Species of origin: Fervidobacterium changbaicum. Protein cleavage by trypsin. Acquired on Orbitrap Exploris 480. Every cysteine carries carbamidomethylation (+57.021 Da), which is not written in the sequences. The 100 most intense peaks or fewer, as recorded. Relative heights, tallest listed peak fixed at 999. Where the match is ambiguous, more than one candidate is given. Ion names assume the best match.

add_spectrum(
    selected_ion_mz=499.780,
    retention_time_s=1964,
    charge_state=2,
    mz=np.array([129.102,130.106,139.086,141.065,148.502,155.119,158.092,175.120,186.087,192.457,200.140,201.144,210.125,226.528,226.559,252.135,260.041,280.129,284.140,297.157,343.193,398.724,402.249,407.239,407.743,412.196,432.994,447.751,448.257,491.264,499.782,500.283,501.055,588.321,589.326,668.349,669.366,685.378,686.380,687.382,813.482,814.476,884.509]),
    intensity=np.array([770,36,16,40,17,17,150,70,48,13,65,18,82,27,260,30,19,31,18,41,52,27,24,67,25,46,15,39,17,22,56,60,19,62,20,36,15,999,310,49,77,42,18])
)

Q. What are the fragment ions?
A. 158.092 a(2); 175.120 y(1); 186.087 b(2); 200.140 internal-AK; 201.144 internal-AK+i; 284.140 internal-PW; 297.157 b(3)-NH3; 343.193 y(5)^2; 398.724 y(6)-NH3^2; 402.249 y(3); 407.239 y(6)^2; 407.743 y(6)^2+i; 412.196 internal-PWQ; 491.264 prec-NH3^2; 499.782 prec^2; 500.283 prec^2+i; 588.321 y(4); 589.326 y(4)+i; 668.349 y(5)-NH3; 685.378 y(5); 686.380 y(5)+i; 687.382 y(5)+2i; 813.482 y(6); 884.509 y(7)

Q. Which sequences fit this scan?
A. NAKPWQVR
Posterior probability: 99%

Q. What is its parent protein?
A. Peptidase S8 (CBS1_04240, A0ABX5QRB4), residues 422 to 429.